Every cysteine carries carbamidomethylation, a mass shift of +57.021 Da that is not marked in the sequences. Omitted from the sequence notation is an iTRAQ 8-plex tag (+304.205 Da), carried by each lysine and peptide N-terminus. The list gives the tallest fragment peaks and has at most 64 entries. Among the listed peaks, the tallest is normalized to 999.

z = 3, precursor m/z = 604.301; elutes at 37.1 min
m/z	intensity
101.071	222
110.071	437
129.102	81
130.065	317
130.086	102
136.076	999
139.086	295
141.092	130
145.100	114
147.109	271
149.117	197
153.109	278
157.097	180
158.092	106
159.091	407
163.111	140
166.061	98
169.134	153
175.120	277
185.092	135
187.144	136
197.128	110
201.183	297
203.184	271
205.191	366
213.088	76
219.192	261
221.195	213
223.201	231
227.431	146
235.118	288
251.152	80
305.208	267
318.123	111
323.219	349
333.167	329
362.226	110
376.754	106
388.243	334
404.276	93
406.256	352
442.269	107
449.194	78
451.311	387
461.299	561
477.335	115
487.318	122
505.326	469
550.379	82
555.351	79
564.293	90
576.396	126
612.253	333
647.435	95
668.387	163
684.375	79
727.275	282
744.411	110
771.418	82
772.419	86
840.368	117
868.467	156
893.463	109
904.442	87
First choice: TVYTTTLDYNCR - secure
PTMs: only the fixed ones | Formula: C71[13C]7H123N20[15N]O26S | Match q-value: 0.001
Peak annotations: 136.076 [imm(Y)], 158.092 [y1-NH3], 175.120 [y1], 318.123 [y2-NH3], 406.256 [b1], 449.194 [y3], 477.335 [a2], 487.318 [b2-H2O], 505.326 [b2], 612.253 [y4], 668.387 [b3], 727.275 [y5], 840.368 [y6]

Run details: Source species: Capra hircus. Sample details: strain: Anhui white goat; material: ovary; itraq mix: prepubertal and pubertal ovaries. The sample was digested using trypsin. Instrument used: Q Exactive HF.